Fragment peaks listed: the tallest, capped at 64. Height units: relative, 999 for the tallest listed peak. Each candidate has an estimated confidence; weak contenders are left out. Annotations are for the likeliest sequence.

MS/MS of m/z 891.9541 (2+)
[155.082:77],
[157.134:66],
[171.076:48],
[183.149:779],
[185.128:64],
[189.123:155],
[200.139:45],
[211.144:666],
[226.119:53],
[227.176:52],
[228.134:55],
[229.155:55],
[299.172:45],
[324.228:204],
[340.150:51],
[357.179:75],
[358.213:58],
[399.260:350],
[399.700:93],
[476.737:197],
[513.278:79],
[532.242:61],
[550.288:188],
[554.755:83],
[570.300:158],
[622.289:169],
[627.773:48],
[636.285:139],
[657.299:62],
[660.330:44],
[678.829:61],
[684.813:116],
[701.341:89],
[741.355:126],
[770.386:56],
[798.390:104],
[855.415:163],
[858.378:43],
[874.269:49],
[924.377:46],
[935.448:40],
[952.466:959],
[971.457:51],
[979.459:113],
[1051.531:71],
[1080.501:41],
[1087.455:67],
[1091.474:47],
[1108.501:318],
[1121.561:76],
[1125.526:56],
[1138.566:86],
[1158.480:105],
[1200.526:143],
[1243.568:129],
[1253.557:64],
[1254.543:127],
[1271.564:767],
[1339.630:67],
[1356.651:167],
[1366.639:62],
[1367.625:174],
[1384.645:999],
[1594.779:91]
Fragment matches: 189.123 (y2 +LG) | 399.260 (y4 +PI) | 185.128 (b2 +IA) | 299.172 (b3 +N) | 979.459 (b9) | 1108.501 (b10 +E) | 554.755 (b10++) | 1271.564 (b11 +Y) | 636.285 (b11++) | 1384.645 (b12 +L) | 741.355 (b13++ +P) | 1594.779 (b14 +I) | 1091.474 (b10-NH3) | 1253.557 (b11-H2O) | 1254.543 (b11-NH3) | 627.773 (b11-NH3++) | 1366.639 (b12-H2O) | 1367.625 (b12-NH3) | 157.134 (a2) | 1080.501 (a10) | 1243.568 (a11) | 1356.651 (a12) | 324.228 (int. LPI)
Candidate peptides:
1. IANDNSLNHEYLPILG (prob. 0.99)
Mods: none
Error: -0.7 ppm
Share of listed intensity explained: 44%
Bond coverage: 8 of 15
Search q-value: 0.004
Protein: Aspartate aminotransferase, cytoplasmic (GOT1, P17174)
Position in protein: 61-76
Order taken from the database: I1-A2, D4-H9, L15-G16

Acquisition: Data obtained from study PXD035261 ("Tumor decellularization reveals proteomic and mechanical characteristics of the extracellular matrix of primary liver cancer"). Sample: Homo sapiens. Protease used: trypsin. Data were collected with HCD fragmentation on Orbitrap Fusion Lumos.